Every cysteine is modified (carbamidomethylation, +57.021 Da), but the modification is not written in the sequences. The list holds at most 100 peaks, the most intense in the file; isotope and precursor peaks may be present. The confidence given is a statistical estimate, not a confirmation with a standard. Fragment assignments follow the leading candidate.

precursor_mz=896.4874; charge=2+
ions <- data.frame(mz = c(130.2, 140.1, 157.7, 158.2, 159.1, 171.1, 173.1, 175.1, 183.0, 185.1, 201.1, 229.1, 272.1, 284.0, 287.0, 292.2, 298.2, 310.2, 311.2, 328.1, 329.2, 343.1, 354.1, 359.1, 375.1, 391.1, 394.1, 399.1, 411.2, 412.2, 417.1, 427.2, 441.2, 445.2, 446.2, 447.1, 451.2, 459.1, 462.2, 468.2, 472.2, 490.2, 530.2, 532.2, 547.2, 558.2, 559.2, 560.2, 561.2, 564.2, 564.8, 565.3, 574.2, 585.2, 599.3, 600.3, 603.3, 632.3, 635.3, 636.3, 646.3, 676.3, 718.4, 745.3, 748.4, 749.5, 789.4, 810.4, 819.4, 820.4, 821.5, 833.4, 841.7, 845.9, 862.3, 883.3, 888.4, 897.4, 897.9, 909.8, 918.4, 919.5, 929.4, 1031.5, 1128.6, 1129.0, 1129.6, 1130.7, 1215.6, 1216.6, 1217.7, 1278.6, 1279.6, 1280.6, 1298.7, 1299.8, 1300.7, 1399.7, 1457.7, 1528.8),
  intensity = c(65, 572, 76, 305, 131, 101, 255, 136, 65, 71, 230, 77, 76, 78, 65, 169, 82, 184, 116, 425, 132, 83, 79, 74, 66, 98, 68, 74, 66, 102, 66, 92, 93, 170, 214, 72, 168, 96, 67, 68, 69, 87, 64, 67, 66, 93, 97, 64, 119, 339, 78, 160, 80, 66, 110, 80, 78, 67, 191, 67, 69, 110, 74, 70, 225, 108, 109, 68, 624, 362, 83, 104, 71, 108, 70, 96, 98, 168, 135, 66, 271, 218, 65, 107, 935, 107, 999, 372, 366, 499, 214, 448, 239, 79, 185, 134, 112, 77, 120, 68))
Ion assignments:
175.1	y1
451.2	y3
564.2	y4
635.3	y5
748.4	y6
819.4	y7
918.4	y8
1031.5	y9
1128.6	y10
564.8	y10^2+
1215.6	y11
201.1	b2
272.1	b3
329.2	b4
287.0	y2-17
547.2	y4-17
183.0	b2-18
412.2	b5-18
559.2	b6-18
646.3	b7-18
173.1	a2
1129.6	a12
749.5	y6 isotope
820.4	y7 isotope
Top candidate: SLAGTM[Oxidation]SPLVALALFER
Conf.: firm, 99%
Modified residues: oxidation on M6
Calculated mass: 1790.9601 Da
Share of listed intensity explained: 39%
Measured neutral mass: 1790.960 Da
Specificity: one end was not made by the enzyme
Order not fixed by the main ion series: S1-L2, T5-M6, F15-E16

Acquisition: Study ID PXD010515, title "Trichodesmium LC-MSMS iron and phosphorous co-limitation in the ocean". The sample derives from Trichodesmium erythraeum IMS101. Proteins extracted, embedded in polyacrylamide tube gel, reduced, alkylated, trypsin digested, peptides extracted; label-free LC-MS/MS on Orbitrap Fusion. Recorded for this sample: strain: IMS101. Digestion was done with trypsin. The peptides were measured on Orbitrap Fusion. Expect fragment mass errors of up to 0.5 m/z.